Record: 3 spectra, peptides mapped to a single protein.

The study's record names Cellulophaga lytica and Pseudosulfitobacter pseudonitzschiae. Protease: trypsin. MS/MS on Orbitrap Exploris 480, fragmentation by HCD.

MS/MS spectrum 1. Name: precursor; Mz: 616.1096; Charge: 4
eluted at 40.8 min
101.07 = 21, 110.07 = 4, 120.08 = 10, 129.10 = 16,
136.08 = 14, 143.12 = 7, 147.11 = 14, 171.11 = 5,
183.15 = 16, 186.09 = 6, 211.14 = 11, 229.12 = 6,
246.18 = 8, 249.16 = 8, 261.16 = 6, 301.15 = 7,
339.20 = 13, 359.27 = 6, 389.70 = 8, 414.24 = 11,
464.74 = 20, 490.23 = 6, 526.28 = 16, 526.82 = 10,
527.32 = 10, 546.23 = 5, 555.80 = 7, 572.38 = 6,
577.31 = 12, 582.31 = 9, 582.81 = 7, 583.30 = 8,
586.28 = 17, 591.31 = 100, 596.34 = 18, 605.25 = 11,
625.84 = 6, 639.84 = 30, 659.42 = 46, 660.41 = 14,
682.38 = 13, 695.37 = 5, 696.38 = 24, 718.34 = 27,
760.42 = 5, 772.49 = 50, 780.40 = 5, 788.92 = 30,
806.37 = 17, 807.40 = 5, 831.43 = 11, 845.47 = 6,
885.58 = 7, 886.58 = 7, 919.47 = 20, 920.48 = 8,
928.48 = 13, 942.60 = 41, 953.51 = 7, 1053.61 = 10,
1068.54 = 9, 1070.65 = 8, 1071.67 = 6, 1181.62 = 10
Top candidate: IDKDNPKEIGAPLQGLLSNVLVK
Confidence: 99%
Alternative assignments: none
Peak identities: 591.31 b11++ | 772.49 y7 | 659.42 y6 | 942.60 y9 | 788.92 b15++ | 639.84 b12++ | 696.38 b13++ | 101.07 imm(Q) | 586.28 b5 | 183.15 internal PL-CO | 129.10 y1-H2O | 526.28 b15+++ | 147.11 y1 | 339.20 b3-H2O | 414.24 internal LSNV | 211.14 internal PL | 527.32 y10-NH3++ | 526.82 y10-H2O++ | 1181.62 b11 | 1053.61 y10-NH3 | 582.31 b11-H2O++ | 1070.65 y10 | 246.18 y2 | 583.30 b11-NH3++ 13C | 301.15 internal SNV | 555.80 b10++ | 143.12 internal IG-CO | 885.58 y8 | 582.81 b11-NH3++ | 572.38 y5 | 845.47 b16++ | 359.27 y3 | 186.09 internal QG | 229.12 b2 | 171.11 internal IG | 780.40 b15-NH3++ | 760.42 b14++

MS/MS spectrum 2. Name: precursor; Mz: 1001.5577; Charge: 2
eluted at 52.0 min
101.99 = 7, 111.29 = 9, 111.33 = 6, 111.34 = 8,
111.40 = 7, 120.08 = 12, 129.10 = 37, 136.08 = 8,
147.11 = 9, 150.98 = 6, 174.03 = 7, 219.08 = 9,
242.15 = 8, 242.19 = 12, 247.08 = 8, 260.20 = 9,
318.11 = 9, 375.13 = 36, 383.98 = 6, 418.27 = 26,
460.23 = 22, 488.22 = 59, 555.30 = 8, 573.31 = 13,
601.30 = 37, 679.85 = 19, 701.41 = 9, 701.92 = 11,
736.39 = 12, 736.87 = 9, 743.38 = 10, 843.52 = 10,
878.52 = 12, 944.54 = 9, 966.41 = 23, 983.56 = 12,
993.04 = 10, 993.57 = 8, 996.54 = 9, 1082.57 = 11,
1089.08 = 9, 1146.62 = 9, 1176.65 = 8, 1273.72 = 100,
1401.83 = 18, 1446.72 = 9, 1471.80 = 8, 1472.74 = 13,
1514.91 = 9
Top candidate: DMAGLLKPNAAFELISALK
Confidence: 99%
Alternative assignments: none
Peak identities: 1273.72 y12 | 488.22 b5 | 129.10 y1-H2O | 601.30 b6 | 375.13 b4 | 418.27 y4 | 460.23 a5 | 679.85 b13++ | 1401.83 y13 | 573.31 a6 | 878.52 y17++ | 120.08 imm(F) | 242.19 y2-H2O | 736.39 b14++ | 701.92 y13++ 13C | 1082.57 b11 | 993.04 p-NH3++ | 318.11 b3 | 260.20 y2 | 701.41 y13++ | 147.11 y1 | 1514.91 y14 | 1176.65 y11 | 247.08 b2 | 242.15 internal AGL

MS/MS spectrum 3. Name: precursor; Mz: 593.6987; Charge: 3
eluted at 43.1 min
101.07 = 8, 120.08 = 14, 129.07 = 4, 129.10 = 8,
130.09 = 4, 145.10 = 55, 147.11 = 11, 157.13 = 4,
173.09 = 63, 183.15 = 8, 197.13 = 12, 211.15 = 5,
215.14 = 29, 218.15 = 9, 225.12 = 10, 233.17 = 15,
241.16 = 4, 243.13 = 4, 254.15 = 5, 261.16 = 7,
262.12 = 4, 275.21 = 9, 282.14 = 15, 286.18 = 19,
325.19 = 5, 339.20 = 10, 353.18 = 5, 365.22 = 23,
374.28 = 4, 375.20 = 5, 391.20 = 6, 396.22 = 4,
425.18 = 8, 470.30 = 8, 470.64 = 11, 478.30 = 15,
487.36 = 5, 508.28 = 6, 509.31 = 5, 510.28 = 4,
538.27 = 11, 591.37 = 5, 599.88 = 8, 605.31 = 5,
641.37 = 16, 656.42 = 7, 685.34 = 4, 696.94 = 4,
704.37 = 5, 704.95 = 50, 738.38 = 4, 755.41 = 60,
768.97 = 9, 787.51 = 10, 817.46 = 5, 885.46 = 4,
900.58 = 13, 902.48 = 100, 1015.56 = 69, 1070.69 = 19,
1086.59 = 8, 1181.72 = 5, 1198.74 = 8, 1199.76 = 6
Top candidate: EIGAPLQGLLSNVLVKK
Confidence: 99%
Alternative assignments: none
Peak identities: 704.95 y13++ | 215.14 a2 | 1070.69 y10 | 282.14 b3-H2O | 900.58 y8 | 147.11 y1 | 225.12 b2-H2O | 339.20 internal PLQ | 787.51 y7 | 275.21 y2 | 768.97 y15++ | 129.10 y1-H2O | 599.88 y11++ | 101.07 imm(Q) | 1198.74 y11 | 656.42 y12++ | 591.37 y11-NH3++ | 353.18 b4-H2O | 509.31 internal PLQGL | 487.36 y4 | 1181.72 y11-NH3 | 374.28 y3 | 243.13 b2 | 396.22 internal PLQG | 130.09 y1-NH3

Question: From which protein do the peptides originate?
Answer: Pyruvate carboxylase (Celly_0558, F0RAK0, Cellulophaga lytica).

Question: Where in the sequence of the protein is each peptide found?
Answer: DMAGLLKPNAAFELISALK (713-731), IDKDNPKEIGAPLQGLLSNVLVK (1076-1098), EIGAPLQGLLSNVLVKK (1083-1099).

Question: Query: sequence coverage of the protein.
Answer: They account for 43 of the protein's 1150 residues (4%).